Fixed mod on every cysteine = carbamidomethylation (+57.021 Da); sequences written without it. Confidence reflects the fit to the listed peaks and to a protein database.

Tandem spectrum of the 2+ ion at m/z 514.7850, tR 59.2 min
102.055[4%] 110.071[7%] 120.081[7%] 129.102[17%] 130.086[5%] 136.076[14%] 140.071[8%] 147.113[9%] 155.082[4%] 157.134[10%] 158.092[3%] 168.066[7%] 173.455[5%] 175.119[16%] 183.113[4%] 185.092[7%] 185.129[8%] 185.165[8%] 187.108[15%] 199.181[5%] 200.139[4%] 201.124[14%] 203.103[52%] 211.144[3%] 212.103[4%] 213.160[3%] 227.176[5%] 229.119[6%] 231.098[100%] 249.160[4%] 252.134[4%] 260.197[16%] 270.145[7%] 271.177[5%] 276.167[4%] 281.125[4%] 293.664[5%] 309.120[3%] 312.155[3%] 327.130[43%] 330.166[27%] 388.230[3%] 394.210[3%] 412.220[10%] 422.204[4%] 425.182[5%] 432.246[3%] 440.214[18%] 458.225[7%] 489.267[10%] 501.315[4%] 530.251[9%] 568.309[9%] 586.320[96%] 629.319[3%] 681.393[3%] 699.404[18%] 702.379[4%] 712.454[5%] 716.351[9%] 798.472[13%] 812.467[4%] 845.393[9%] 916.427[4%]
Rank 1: TEVLPGGDLK
Probability: 0.99
Modified residues: none; Chemical formula: C45H77N11O16; Intensity explained: 68%; Cleavages seen: 7 of 9; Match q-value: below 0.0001; Measured neutral mass: 1027.555 Da; Order not shown by the fragments: T1-E2, G7-D8
Annotated peaks:
m/z 147.113: y1
m/z 260.197: y2
m/z 432.246: y4
m/z 489.267: y5
m/z 586.320: y6
m/z 293.664: y6++
m/z 699.404: y7
m/z 798.472: y8
m/z 231.098: b2
m/z 330.166: b3
m/z 129.102: y1-H2O
m/z 130.086: y1-NH3
m/z 568.309: y6-H2O
m/z 681.393: y7-H2O
m/z 312.155: b3-H2O
m/z 203.103: a2
m/z 155.082: int PG
m/z 185.165: int VL-CO
m/z 201.124: int EV-CO
m/z 211.144: int LP
m/z 212.103: int PGG
m/z 213.160: int VL
m/z 229.119: int EV
m/z 327.130: int PGGD
m/z 440.214: int PGGDL
m/z 102.055: imm. E

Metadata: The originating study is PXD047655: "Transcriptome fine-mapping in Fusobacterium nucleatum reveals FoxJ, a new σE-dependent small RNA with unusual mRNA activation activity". The sample analysed here came from Fusobacterium nucleatum subsp. nucleatum ATCC 23726. Sample conditions: strain: ATCC 23726; material: cells; genome: NZ_CP028109.1. Cleavage enzyme: trypsin. Which instrument and fragmentation? Orbitrap Fusion and HCD.